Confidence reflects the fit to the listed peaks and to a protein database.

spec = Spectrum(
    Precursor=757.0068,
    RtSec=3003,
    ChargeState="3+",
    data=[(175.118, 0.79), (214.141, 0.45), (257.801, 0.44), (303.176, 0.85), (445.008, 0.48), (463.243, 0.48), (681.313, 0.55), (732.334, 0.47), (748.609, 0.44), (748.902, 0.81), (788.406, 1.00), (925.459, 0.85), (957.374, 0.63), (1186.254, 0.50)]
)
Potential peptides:
1. (ac)-ADSRDPASDQMQHWK(ac)EQR (prob. 90%)
Chemical formula: C93H141N31O34S
Monoisotopic mass: 2267.9978 Da
Precursor error: +0.3 ppm
Cleavages seen: 5 of 17
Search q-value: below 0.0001
Protein: Catalase (CAT, P04040)
Taxon: Homo sapiens
Order taken from the database: A1-D9, Q10-Q12, W14-E16
Peak labels: 788.406 y5; 925.459 y6; 303.176 y2; 175.118 y1; 957.374 b9; 463.243 y6++

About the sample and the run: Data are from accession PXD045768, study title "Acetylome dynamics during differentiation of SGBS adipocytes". This sample is of Homo sapiens origin. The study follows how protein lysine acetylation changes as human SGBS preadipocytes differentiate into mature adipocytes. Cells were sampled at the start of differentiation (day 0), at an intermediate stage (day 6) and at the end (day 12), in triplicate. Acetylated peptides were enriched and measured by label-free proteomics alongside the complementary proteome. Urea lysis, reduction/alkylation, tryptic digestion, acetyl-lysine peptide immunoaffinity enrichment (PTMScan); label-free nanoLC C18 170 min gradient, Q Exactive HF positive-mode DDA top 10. The sample: strain: SGBS; material: differentiating adipocytes (cells); treatment: adipogenic differentiation; extract: acetyl-lysine immunoaffinity enriched peptides. Protease for the digest: trypsin. The data come from Q Exactive HF.